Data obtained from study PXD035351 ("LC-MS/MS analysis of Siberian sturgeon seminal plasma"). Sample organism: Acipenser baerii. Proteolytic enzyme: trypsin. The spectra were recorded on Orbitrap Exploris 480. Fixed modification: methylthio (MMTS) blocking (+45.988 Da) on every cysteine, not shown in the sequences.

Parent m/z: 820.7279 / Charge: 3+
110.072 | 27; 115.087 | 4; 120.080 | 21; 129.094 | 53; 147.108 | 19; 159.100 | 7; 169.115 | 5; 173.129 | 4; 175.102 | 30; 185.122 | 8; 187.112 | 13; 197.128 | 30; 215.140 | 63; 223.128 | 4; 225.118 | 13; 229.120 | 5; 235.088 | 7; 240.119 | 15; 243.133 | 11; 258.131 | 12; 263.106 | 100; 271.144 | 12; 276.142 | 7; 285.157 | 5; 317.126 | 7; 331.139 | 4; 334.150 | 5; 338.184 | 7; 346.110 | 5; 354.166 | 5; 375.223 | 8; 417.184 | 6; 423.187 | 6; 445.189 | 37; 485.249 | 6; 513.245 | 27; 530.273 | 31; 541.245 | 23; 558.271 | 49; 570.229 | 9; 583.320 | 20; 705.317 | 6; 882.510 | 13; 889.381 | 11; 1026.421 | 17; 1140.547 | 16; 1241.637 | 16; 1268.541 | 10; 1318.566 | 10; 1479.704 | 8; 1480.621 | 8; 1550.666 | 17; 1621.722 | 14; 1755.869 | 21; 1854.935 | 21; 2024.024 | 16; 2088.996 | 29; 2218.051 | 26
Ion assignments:
- y3 +VEK, 375.223
- y5 +HA, 583.320
- y8 +SVI, 882.510
- y11 +TEE, 1241.637
- y15, 1755.869
- y16 +V, 1854.935
- y18 +SM(+15.99), 2088.996
- y19 +E, 2218.051
- b2 +EI, 243.133
- b6, 705.317
- b3-H2O, 354.166
- a2, 215.140
- int(EESV), 445.189
- imm. H, 110.072
Sequence: EIESM(+15.99)VEQEKTEESVIHAVEK
Chance of being right: 90%
Modifications: oxidation on M5
Formula: C103H170N26O41S
Intensity explained: 31%
Bond coverage: 8 of 20
Observed mass: 2459.162 Da
Order not fixed by the main ion series: E1-I2, S4-M5, E7-K10, T11-E13, S14-I16, H17-A18, V19-K21